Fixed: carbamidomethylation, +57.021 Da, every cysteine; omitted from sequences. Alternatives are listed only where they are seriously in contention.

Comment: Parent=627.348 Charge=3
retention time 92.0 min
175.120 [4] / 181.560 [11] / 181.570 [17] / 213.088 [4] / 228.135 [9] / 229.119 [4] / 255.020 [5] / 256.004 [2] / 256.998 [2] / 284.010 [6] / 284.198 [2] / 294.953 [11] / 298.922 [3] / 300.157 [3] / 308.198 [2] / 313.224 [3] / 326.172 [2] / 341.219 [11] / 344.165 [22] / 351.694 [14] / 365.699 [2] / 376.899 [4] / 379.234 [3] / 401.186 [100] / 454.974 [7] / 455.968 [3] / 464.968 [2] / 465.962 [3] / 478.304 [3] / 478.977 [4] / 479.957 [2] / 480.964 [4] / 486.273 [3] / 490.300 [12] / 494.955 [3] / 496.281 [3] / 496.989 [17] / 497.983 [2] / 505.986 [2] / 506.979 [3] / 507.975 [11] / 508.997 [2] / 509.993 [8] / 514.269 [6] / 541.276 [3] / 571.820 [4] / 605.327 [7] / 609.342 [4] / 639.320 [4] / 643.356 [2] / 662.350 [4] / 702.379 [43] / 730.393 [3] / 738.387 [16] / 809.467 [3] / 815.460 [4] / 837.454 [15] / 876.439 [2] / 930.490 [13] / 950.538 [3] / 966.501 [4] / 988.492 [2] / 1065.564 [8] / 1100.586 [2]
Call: VPPLAMEVIDIPDITTR - 99%
Modifications: none; Chemical formula: C84H142N20O26S; Bonds covered: 10 of 16; From protein: Putative endoplasmic reticulum mannosidase MNL2 (MNL2, Q12205); Protein positions: 227-243; Neutral mass: 1879.022 Da
Fragment assignments: 702.379 y6; 738.387 b7; 837.454 b8; 351.694 y6^2; 930.490 y8; 490.300 y4; 1065.564 b10; 605.327 y5; 815.460 y7; 609.342 b6; 571.820 y10^2; 175.120 y1; 639.320 PPLAME internal; 950.538 b9; 478.304 b5; 379.234 PPLA internal; 326.172 DIP internal; 308.198 PPL internal

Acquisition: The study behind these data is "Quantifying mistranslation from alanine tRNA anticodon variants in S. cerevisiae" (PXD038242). Sample organism: Saccharomyces cerevisiae. The peptides come from proteins digested with trypsin. Precursors were fragmented using HCD; instrument: Orbitrap Eclipse.